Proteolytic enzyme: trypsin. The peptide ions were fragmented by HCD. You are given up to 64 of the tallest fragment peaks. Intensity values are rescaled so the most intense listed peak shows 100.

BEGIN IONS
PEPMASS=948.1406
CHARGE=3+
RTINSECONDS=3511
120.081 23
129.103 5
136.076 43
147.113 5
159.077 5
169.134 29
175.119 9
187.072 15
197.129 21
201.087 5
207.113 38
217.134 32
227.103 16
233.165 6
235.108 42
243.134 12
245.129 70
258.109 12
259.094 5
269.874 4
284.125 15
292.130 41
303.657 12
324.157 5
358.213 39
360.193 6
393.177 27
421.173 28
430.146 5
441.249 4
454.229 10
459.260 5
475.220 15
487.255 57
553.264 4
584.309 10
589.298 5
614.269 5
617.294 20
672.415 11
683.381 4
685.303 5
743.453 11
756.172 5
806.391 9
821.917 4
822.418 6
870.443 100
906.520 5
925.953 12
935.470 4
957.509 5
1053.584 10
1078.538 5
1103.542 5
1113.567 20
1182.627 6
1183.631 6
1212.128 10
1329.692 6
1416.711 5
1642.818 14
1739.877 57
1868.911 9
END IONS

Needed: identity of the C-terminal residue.
It is lysine (K).

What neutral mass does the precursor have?
From (m/z − 1.00728) × 3 we get 2841.400 Da.

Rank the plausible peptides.
YAGEPVPFIEPPESFEFYAQQLRK
Probability: 99%
Not ruled out: -

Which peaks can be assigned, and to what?
| m/z | ion |
|---|---|
| 147.113 | y1 |
| 672.415 | y5 |
| 743.453 | y6 |
| 906.520 | y7 |
| 1053.584 | y8 |
| 1182.627 | y9 |
| 1329.692 | y10 |
| 1642.818 | y13 |
| 821.917 | y13^2+ |
| 1739.877 | y14 |
| 870.443 | y14^2+ |
| 1868.911 | y15 |
| 1113.567 | y18^2+ |
| 235.108 | b2 |
| 292.130 | b3 |
| 421.173 | b4 |
| 617.294 | b6 |
| 1103.542 | b10 |
| 129.103 | y1-H2O |
| 925.953 | y15-H2O^2+ |
| 207.113 | a2 |
| 393.177 | a4 |
| 589.298 | a6 |
| 159.077 | int(GE-CO) |
| 169.134 | int(PV-CO) |
| 187.072 | int(GE) |
| 197.129 | int(PV) |
| 217.134 | int(PF-CO) |
| 227.103 | int(EP) |
| 243.134 | int(IE) |
| 245.129 | int(PF) |
| 258.109 | int(AGE) |
| 284.125 | int(GEP) |
| 324.157 | int(EPP) |
| 358.213 | int(PFI) |
| 441.249 | int(PVPF) |
| 487.255 | int(PFIE) |
| 584.309 | int(PFIEP) |
| 683.381 | int(PVPFIE) |
| 120.081 | immonium F |
| 136.076 | immonium Y |
| 822.418 | y13^2+ iso1 |
| 1183.631 | y9 iso1 |

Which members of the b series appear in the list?
b2, b3, b4, b6 and b10.

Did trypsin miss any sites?
1 in total, after R23.

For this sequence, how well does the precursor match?
The m/z calculates to 948.1411, so the error is -0.5 ppm.